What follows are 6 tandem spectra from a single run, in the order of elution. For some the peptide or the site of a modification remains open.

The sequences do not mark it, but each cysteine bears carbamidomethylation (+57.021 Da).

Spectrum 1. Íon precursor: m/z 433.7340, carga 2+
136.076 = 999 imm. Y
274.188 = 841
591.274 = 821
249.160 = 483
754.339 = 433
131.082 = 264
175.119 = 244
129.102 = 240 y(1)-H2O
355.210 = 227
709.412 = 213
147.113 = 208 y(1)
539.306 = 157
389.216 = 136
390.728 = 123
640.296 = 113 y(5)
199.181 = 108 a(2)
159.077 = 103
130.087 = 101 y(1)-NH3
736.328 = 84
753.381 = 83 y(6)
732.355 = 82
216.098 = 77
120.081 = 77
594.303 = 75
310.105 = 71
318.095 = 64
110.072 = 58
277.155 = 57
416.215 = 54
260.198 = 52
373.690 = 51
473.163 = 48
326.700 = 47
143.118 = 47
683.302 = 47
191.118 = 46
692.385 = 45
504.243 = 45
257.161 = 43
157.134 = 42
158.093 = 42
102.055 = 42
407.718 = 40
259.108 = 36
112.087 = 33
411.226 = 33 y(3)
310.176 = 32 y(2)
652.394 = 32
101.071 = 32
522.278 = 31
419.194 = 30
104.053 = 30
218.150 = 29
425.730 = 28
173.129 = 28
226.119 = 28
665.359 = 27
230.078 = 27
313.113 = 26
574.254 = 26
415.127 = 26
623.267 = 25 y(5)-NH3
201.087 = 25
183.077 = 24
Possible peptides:
1. IINDTYK (85%)
Protein: RZZ complex subunit KNTC1/ROD C-terminal domain-containing protein (A0A8R1WNZ9)
Position in protein: 95-101
Species: Bombyx mori
Measured neutral mass: 865.453 Da

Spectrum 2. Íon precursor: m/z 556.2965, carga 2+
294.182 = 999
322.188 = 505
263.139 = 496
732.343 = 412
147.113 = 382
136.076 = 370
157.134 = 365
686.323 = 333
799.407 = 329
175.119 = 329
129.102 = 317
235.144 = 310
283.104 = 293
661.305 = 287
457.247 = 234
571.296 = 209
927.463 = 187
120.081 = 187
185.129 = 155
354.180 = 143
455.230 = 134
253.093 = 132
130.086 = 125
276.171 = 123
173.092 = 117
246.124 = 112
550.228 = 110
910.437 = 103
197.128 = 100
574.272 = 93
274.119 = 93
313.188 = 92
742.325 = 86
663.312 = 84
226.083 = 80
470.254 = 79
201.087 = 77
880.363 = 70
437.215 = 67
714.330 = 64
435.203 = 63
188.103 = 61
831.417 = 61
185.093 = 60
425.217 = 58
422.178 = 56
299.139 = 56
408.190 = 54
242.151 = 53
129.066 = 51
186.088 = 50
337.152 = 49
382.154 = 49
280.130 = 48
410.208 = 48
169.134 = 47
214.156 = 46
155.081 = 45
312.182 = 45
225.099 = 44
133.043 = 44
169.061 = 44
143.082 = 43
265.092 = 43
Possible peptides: no confident match
Measured neutral mass: 1110.578 Da

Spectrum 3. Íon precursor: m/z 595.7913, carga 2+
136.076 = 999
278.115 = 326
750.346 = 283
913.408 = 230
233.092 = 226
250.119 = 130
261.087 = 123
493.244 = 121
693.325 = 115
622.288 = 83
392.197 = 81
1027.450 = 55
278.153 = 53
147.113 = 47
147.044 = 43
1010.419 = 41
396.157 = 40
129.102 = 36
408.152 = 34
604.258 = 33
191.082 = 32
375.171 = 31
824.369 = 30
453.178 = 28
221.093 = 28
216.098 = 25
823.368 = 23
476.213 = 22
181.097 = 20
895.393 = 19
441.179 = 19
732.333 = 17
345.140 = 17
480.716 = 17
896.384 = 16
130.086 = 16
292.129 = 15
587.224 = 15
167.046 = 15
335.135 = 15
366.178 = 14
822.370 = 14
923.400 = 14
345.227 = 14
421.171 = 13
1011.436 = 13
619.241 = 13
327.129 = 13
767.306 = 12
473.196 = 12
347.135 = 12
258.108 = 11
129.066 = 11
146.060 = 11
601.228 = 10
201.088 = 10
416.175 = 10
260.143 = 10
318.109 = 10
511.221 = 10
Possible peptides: unidentified
Measured neutral mass: 1189.568 Da
Some peaks fit a peptide that may have been co-isolated: YNYGAETNMK, 2+, precursor 595.76. Ions: 147.113 y(1) | 278.115 b(2) | 278.153 y(2) | 392.197 y(3) | 441.179 b(3) | 493.244 y(4) | 622.288 y(5) | 693.325 y(6) | 750.346 y(7) | 913.408 y(8) | 1027.450 y(9)

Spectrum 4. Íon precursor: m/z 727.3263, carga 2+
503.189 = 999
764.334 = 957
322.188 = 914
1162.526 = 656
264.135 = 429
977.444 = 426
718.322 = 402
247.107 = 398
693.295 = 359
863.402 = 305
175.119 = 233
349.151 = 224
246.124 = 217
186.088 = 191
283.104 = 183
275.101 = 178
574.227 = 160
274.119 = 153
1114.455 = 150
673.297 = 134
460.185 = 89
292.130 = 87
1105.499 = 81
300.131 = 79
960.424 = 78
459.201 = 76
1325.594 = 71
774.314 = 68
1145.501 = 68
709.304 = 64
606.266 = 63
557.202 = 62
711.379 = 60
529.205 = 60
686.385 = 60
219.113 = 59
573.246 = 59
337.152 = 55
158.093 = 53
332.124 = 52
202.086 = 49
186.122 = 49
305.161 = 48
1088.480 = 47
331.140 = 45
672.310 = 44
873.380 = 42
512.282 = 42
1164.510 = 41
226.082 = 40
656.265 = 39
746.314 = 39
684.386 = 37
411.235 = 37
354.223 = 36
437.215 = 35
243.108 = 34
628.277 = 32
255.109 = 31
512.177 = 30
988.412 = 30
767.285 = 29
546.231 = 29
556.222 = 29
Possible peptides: unassigned
Measured neutral mass: 1452.638 Da

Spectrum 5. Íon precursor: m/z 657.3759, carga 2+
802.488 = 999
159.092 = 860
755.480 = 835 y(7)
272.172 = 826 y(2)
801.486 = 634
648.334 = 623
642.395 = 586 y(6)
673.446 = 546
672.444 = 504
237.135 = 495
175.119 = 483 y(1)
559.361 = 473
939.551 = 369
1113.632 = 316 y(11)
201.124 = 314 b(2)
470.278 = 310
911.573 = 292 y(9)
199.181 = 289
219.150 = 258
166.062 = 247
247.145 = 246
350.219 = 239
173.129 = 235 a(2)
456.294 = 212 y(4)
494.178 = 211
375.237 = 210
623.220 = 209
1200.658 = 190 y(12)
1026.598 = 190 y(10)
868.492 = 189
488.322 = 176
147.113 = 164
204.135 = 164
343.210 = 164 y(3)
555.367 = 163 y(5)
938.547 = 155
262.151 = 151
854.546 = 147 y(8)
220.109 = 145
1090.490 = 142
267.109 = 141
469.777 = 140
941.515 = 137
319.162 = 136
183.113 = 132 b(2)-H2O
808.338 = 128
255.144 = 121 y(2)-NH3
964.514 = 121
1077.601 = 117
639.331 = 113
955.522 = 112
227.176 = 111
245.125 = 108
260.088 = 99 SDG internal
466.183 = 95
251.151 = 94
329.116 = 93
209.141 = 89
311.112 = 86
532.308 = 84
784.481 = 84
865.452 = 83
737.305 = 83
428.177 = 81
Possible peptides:
1. LSSDGVLSVIAPR (99%)
Protein: Heat shock protein hsp 19.9 (Hsp19.9, Q5R1P7)
Position in protein: 132-144
Species: Bombyx mori
Measured neutral mass: 1312.737 Da

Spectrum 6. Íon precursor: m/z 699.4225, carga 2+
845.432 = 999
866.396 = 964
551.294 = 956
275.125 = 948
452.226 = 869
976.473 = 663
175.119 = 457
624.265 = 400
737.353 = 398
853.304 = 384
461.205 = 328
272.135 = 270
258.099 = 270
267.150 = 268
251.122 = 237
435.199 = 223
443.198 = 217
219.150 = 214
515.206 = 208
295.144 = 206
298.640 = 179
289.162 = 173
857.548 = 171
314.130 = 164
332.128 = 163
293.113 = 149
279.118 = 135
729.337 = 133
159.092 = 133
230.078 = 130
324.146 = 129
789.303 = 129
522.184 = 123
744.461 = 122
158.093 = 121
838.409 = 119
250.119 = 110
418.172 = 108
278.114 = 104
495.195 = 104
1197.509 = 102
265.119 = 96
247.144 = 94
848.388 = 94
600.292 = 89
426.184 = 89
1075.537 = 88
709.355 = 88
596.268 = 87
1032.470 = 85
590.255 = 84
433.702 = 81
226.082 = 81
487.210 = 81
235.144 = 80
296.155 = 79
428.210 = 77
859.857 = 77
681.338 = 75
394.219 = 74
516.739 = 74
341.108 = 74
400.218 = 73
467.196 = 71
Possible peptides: unassigned
Measured neutral mass: 1396.830 Da

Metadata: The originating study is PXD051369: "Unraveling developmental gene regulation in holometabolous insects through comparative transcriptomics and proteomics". The sample was prepared from Bombyx mori. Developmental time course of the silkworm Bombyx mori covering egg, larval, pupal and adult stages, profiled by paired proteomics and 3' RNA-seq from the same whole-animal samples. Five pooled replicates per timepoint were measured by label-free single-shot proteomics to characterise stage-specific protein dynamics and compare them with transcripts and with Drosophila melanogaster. Conditions of this sample: material: whole animal; time: egg, freshly laid (white); stage: egg. Protease for the digest: trypsin. For these measurements the instrument was Orbitrap Exploris 480 and fragmentation was done by HCD.